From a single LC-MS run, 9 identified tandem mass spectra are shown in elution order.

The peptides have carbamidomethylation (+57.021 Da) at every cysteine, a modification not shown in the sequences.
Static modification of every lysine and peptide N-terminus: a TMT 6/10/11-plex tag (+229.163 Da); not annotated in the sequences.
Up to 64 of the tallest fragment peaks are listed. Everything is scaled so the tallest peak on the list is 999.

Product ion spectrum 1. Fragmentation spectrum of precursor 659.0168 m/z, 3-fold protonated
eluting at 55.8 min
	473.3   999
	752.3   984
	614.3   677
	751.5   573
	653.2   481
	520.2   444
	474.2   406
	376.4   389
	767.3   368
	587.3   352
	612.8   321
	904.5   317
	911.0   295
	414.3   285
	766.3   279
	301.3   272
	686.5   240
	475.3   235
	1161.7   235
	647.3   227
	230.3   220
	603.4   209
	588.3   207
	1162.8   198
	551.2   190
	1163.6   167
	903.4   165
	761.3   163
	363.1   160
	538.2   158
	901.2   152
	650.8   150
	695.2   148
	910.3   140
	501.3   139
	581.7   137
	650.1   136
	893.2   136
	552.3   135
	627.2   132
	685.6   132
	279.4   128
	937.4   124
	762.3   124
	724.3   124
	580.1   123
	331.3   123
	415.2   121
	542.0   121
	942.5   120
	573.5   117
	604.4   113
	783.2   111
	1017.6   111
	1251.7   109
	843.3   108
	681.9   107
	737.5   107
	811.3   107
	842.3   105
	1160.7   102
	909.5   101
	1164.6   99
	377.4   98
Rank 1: GCSAGVMVTASHNPK picked at isotope +1, confident, 99%
Peak assignments: y1 376.4, y1 isotope 377.4, y2 473.3, y2 isotope 474.2, y8²⁺ 542.0, b10-H2O²⁺ 573.5, y3 587.3, y11²⁺ or b12-H2O²⁺ 685.6, y4 724.3, b13²⁺ 751.5, b6 761.3, y5 811.3

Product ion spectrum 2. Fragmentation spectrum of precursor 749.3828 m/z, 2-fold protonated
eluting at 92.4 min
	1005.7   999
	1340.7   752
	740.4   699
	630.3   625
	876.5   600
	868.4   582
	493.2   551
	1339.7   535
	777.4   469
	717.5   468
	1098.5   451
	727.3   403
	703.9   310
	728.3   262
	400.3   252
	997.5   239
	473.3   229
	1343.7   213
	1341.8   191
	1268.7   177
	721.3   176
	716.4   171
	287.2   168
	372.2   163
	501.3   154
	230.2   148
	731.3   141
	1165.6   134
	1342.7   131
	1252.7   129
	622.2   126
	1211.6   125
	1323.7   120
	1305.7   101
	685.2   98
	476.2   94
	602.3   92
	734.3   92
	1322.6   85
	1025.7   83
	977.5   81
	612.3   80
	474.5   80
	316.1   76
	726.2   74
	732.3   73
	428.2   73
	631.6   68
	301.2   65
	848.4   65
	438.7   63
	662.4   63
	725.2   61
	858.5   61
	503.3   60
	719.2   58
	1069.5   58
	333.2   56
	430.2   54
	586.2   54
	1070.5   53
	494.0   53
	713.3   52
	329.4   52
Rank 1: GLTEFVECSAR, confident, 99%
Peak assignments: b1 287.2, y3-NH3 316.1, y3 333.2, a2 372.2, b2 400.3, a3 473.3, y4-NH3 476.2, y4 493.2, y4 isotope 494.0, b3 501.3, a4 602.3, b4-H2O 612.3, y5 622.2, b4 630.3, y6 721.3, precursor-H2O²⁺ 740.4, b5 777.4, a6 848.4, b6-H2O 858.5, y7 868.4, b6 876.5, y8 997.5, b7 1005.7, y9 1098.5, b8 1165.6, y10 1211.6, b9 1252.7, b10-H2O 1305.7, b10 1323.7

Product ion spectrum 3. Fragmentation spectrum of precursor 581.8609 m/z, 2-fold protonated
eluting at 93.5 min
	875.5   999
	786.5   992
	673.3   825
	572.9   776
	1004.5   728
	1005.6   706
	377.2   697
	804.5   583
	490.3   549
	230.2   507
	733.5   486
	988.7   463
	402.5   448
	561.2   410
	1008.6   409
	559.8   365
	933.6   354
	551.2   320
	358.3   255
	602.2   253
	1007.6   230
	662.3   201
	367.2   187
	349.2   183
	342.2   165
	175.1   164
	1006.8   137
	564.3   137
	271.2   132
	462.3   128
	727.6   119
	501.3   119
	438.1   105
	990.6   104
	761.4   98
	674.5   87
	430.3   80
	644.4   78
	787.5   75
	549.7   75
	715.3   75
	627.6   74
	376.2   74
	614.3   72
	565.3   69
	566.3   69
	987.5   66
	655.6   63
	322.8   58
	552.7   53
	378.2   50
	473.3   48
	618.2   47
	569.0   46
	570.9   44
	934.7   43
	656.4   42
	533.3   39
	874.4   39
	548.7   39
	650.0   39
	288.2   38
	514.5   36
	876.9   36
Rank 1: FIATAAALR, confident, 99%
Peak assignments: y1 175.1, y2-NH3 271.2, y2 288.2, y3-NH3 342.2, a1 349.2, b1 377.2, b1 isotope 378.2, y4 430.3, a2 462.3, b2-NH3 473.3, b2 490.3, y5 501.3, a3 533.3, precursor-H2O²⁺ 572.9, y6 602.2, b4-H2O 644.4, y7-NH3 656.4, b4 662.3, y7 673.3, b5 733.5, y8 786.5, y8 isotope 787.5, b6 804.5, b7 875.5, b8 988.7

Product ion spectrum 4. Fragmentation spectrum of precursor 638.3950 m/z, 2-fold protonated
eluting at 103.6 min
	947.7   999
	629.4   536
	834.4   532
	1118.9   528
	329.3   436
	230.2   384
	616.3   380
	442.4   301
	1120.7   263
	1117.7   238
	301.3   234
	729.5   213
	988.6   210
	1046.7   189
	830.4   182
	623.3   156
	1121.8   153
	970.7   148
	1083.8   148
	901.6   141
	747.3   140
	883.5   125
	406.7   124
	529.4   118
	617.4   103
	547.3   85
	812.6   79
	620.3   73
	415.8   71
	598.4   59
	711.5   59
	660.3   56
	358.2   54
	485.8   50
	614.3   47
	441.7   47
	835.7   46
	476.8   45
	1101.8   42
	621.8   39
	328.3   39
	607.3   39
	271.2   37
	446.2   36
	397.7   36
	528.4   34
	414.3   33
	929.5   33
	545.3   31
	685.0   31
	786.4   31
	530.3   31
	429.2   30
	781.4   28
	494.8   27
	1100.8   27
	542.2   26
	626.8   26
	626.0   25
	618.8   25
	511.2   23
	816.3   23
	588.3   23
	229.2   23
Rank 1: VISSLTASLR, confident, 99%
Peak assignments: y2-NH3 271.2, a1 301.3, b1 329.3, y3-NH3 358.2, a2 414.3, y4-NH3 429.2, b2 442.4, y4 446.2, b3-H2O 511.2, b3 529.4, y5 547.3, a4 588.3, b4-H2O 598.4, b4 616.3, b4 isotope 617.4, precursor-H2O²⁺ 629.4, y6 660.3, b5-H2O 711.5, b5 729.5, y7 747.3, b6-H2O 812.6, b6 830.4, y8 834.4, b7-H2O 883.5, b7 901.6, y9-H2O 929.5, y9 947.7, b8-H2O 970.7, b8 988.6, b9-H2O 1083.8, b9 1101.8

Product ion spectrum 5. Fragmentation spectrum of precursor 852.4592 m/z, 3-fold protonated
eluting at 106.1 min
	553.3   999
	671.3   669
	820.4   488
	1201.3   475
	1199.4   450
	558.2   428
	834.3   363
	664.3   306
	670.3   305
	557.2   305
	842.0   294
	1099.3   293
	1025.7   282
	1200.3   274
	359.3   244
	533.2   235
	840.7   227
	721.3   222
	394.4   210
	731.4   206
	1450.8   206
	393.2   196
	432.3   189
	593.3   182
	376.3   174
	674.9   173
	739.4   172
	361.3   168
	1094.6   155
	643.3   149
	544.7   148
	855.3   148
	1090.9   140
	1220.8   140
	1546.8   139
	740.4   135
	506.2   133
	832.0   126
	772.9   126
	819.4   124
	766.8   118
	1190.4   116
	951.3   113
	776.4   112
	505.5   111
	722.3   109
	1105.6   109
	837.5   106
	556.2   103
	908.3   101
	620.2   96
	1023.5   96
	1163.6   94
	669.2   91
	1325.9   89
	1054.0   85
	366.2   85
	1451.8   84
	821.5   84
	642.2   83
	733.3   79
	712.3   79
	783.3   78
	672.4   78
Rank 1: EFSFDPAALQN(+0.98)NKEEK, fairly confident, 95%
Peak assignments: b1 359.3, y1 376.3, y2 505.5, b2 506.2, y5²⁺ 553.3, b3 593.3, y7²⁺ 674.9, a4 712.3, y8²⁺ 731.4, y15³⁺ 733.3, y9²⁺ 766.8, b12²⁺ 783.3, b5-H2O 837.5, b5 855.3, b7 1023.5, y14²⁺ 1025.7, b15²⁺ or y15-NH3²⁺ 1090.9, b8 1094.6, y15²⁺ 1099.3, y5 1105.6, y6 1220.8, b11 1450.8, b11 isotope 1451.8

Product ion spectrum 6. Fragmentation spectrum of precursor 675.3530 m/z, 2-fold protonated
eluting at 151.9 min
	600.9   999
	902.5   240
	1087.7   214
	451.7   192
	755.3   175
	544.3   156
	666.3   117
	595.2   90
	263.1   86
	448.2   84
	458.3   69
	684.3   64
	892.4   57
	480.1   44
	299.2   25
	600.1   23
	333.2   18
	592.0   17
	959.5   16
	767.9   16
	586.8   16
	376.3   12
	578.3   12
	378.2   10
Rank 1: DLPEAFGQLM, confident, 99%
Peak assignments: y2 263.1, y4 448.2, b2 458.3, y5-NH3 578.3, y5 595.2, y6 or b4-H2O 666.3, b4 684.3, b5 755.3, y8 892.4, b6 902.5, b7 959.5, b8 1087.7

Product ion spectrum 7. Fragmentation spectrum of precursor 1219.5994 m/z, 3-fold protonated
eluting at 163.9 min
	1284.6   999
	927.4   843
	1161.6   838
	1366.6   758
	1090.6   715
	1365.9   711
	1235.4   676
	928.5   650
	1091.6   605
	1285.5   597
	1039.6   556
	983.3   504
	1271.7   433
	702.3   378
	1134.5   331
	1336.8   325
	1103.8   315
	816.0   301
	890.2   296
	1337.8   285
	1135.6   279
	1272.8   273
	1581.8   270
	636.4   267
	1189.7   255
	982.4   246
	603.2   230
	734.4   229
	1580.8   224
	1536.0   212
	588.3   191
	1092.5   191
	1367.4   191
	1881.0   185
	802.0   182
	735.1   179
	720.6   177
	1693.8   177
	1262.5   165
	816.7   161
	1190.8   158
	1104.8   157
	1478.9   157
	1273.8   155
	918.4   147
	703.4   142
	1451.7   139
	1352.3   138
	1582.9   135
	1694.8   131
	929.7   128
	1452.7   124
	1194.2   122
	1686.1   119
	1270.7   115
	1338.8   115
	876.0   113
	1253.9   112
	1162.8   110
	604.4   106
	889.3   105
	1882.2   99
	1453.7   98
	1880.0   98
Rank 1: PFEVPGYDHPVYFGEIEDFVYPIEGGGELR, confident, 99%
Peak assignments: y6 588.3, b3 603.2, b3 isotope 604.4, b9²⁺ 636.4, b4 702.3, b4 isotope 703.4, b11²⁺ 734.4, b12²⁺ 816.0, y9 927.4, b15²⁺ 982.4, y10 1090.6, y10 isotope 1091.6, b17²⁺ 1103.8, b8 1134.5, b8 isotope 1135.6, y11 1189.7, y11 isotope 1190.8, y22²⁺ 1262.5, b9 1271.7, b9 isotope 1272.8, b20²⁺ 1284.6, y12 1336.8, y12 isotope 1337.8, b21²⁺ 1365.9, y13 1451.7, y13 isotope 1452.7, y14 1580.8, y14 isotope 1581.8, y15 1693.8, y15 isotope 1694.8, y17 1880.0

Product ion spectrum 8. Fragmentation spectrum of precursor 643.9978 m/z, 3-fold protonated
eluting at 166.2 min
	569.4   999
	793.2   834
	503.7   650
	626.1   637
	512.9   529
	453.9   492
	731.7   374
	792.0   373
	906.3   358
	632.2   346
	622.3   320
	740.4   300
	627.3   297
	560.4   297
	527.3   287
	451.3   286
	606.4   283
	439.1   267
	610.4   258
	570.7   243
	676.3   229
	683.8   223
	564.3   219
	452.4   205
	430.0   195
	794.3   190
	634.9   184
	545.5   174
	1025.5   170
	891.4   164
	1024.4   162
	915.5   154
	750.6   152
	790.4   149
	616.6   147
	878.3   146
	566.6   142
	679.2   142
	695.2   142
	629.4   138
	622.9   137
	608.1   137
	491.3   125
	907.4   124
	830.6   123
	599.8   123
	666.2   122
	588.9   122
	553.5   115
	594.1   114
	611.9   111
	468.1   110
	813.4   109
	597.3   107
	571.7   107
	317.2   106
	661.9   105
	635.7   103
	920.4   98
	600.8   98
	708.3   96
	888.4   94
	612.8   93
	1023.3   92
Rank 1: MAIMNSFINDIFER, confident, 99%
Peak assignments: y3 451.3, y7²⁺ 453.9, b7-H2O²⁺ 503.7, b7²⁺ 512.9, y8²⁺ or b3-H2O 527.3, y4 564.3, b8²⁺ 569.4, b9²⁺ 626.1, b4 676.3, y5 679.2, b10²⁺ 683.8, b11²⁺ 740.4, b5 790.4, y6 793.2, y6 isotope 794.3, b13²⁺ 878.3, y7 906.3, y7 isotope 907.4, b7 1024.4

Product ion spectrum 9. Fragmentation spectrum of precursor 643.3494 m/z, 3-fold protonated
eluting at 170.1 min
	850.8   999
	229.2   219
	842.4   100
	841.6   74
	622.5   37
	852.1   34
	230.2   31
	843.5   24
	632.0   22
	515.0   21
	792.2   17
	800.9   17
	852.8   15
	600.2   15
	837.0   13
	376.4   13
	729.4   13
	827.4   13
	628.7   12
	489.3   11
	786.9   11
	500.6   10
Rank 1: SILGEIWNTQDNVPL, fairly confident, 90%
Peak assignments: y2 229.2, b7²⁺ 515.0, b9²⁺ 622.5, b13-H2O²⁺ 841.6, b6 842.4, b6 isotope 843.5, b13²⁺ 850.8

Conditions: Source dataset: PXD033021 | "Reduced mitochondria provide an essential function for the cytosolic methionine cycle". Organism of origin: Paratrimastix pyriformis. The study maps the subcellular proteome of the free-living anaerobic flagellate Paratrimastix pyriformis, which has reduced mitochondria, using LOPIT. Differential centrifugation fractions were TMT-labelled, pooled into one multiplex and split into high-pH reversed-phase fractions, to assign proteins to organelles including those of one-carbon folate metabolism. Conditions of this sample: material: cells; tmt channels: differential centrifugation subcellular fractions (LOPIT). Digestion was done with trypsin. The measurements used Orbitrap Fusion as the mass spectrometer and CID for fragmentation. Low-resolution MS/MS; allow 0.5 m/z on fragment masses.